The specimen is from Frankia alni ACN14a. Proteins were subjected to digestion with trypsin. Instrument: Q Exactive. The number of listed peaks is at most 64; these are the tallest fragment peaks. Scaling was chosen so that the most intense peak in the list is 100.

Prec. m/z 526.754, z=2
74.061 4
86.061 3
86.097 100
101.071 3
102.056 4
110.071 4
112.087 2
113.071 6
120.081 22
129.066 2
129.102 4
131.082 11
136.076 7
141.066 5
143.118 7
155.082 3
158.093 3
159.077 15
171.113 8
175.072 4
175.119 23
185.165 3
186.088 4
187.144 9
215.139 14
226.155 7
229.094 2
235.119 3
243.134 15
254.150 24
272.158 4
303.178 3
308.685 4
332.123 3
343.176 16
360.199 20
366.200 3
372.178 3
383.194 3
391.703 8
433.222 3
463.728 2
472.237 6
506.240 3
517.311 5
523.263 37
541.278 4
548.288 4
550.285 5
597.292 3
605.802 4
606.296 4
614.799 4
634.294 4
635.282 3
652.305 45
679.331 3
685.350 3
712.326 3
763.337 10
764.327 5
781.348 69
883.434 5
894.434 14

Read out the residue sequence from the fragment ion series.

The precursor at m/z 526.754 with charge 2+ has a neutral mass of 1051.493 Da.

The y ladder begins at 19.018 (water plus a proton) and is read from the C-terminus:
y1 175.119: +156.101 = R
y2 303.178: +128.059 = Q
y3 360.199: +57.021 = G
y4 523.263: +163.064 = Y
y5 652.305: +129.042 = E
y6 781.348: +129.043 = E
y7 894.434: +113.086 = L/I
From the last y ion to the whole peptide (MH+): 158.07 = possibly A + S, or G + T (order not shown)

b-ion series, N-terminus onward, starting at 1.007 (a proton):
b2 159.077: +158.070 = possibly A + S, or G + T (order not shown)
b3 272.158: +113.081 = L/I

So far the sequence reads [158.070]LEEYGQR, with masses in place of the unread parts. I and L are not distinguished.

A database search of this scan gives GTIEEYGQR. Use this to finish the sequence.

158.070: GT, 158.069 by calculation
Total: 1051.493 Da calculated, 1051.493 Da from the precursor.

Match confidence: 0.99
Interpreted peaks:
y1 175.119
y2 303.178
y3 360.199
y4 523.263
y5 652.305
y6 781.348
y7 894.434
b2 159.077
b3 272.158
y1-NH3 158.093
y3-NH3 343.176
y4-NH3 506.240
y5-H2O 634.294
y5-NH3 635.282
y6-H2O 763.337
y6-NH3 764.327
b2-H2O 141.066
b3-H2O 254.150
b4-H2O 383.194
a2 131.082
internal GQ 186.088
internal TI-CO 187.144
internal TI 215.139
internal IE 243.134
internal IEE 372.178
imm. T 74.061
imm. L/I 86.097
imm. Q 101.071
imm. E 102.056
imm. R-NH3 112.087
imm. Y 136.076